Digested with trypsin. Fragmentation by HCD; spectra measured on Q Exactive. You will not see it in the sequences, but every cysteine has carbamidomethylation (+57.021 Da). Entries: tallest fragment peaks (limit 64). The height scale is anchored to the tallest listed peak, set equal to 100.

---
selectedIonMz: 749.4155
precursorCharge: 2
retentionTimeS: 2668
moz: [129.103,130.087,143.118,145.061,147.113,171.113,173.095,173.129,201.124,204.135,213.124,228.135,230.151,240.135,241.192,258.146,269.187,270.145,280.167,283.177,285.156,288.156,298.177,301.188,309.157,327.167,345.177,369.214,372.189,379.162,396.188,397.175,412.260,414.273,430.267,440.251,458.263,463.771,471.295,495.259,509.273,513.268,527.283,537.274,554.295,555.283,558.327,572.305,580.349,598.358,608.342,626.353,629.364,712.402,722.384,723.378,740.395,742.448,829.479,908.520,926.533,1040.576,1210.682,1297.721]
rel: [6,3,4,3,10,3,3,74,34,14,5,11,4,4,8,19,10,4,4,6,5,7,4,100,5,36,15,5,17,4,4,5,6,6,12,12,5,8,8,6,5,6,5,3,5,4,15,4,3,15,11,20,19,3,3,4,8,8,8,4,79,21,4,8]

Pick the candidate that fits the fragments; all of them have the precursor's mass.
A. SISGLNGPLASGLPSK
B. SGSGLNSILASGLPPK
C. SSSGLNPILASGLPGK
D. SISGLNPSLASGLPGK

D - SISGLNPSLASGLPGK.

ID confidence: 0.99
Assigned peaks: 129.103 (y(1)-H2O) | 130.087 (y(1)-NH3) | 143.118 (int. GL-CO) | 145.061 (int. SG) | 147.113 (y(1)) | 171.113 (int. GL) | 173.129 (a(2)) | 201.124 (b(2)) | 204.135 (y(2)) | 228.135 (int. LN) | 240.135 (int. ISG-H2O) | 258.146 (int. ISG) | 270.145 (b(3)-H2O) | 280.167 (int. PSL-H2O) | 283.177 (y(3)-H2O) | 285.156 (int. GLN) | 288.156 (b(3)) | 298.177 (int. PSL) | 301.188 (y(3)) | 327.167 (b(4)-H2O) | 345.177 (b(4)) | 369.214 (int. PSLA) | 372.189 (int. SGLN) | 414.273 (y(4)) | 430.267 (a(5)) | 440.251 (b(5)-H2O) | 458.263 (b(5)) | 463.771 (y(10)++) | 471.295 (y(5)) | 513.268 (int. PSLASG) | 554.295 (b(6)-H2O) | 555.283 (b(6)-NH3) | 558.327 (y(6)) | 572.305 (b(6)) | 629.364 (y(7)) | 742.448 (y(8)) | 829.479 (y(9)) | 908.520 (y(10)-H2O) | 926.533 (y(10)) | 1040.576 (y(11)) | 1210.682 (y(13)) | 1297.721 (y(14))